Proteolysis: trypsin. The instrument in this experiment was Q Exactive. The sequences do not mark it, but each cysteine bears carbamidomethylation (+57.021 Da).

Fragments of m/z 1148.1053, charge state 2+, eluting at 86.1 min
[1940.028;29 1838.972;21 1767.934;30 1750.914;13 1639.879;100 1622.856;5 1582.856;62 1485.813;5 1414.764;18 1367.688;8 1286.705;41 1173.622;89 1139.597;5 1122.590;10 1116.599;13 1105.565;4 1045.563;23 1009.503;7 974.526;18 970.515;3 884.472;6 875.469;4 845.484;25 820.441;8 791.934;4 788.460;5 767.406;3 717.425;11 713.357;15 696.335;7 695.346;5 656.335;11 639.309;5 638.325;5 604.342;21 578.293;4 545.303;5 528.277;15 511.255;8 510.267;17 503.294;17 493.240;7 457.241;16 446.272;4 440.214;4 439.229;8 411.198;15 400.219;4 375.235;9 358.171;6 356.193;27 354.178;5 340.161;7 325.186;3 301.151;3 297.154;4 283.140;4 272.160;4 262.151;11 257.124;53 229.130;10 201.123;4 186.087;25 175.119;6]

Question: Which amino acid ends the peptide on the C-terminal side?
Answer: Residue: arginine (R).

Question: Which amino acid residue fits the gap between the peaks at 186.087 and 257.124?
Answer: Difference 71.037, in line with alanine (A) (residue mass 71.037).

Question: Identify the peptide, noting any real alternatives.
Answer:
#1 NAAVTAQGPAQIGAAEGALTGALSR 99%

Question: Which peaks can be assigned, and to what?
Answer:
175.119  y(1)
186.087  b(2)
201.123  internal VT
229.130  a(3)
257.124  b(3)
262.151  y(2)
272.160  internal AVT
283.140  internal QGP
297.154  internal PAQ
301.151  internal TAQ
354.178  internal AQGP
356.193  b(4)
358.171  internal TAQG
375.235  y(3)
400.219  internal VTAQ
439.229  b(5)-H2O
440.214  b(5)-NH3
446.272  y(4)
457.241  b(5)
503.294  y(5)
510.267  b(6)-H2O
511.255  b(6)-NH3
528.277  b(6)
604.342  y(6)
638.325  b(7)-H2O
639.309  b(7)-NH3
656.335  b(7)
695.346  b(8)-H2O
696.335  b(8)-NH3
713.357  b(8)
717.425  y(7)
788.460  y(8)
791.934  y(17)²⁺
820.441  y(18)²⁺
845.484  y(9)
875.469  y(19)-H2O²⁺
884.472  y(19)²⁺
970.515  y(21)²⁺
974.526  y(10)
1009.503  b(11)
1045.563  y(11)
1105.565  b(12)-NH3
1116.599  y(12)
1122.590  b(12)
1139.597  precursor-NH3²⁺
1173.622  y(13)
1286.705  y(14)
1414.764  y(15)
1485.813  y(16)
1582.856  y(17)
1622.856  y(18)-NH3
1639.879  y(18)
1750.914  y(19)-NH3
1767.934  y(19)
1838.972  y(20)
1940.028  y(21)

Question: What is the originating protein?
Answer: LemA family protein (EHO51_13985, A0A3G8M7K7, Methylocystis rosea), residues 75 to 99.

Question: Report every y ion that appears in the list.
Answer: y1, y2, y3, y4, y5, y6, y7, y8, y9, y10, y11, y12, y13, y14, y15, y16, y17, y18, y19, y20 and y21.

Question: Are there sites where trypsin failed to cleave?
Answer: No missed cleavages.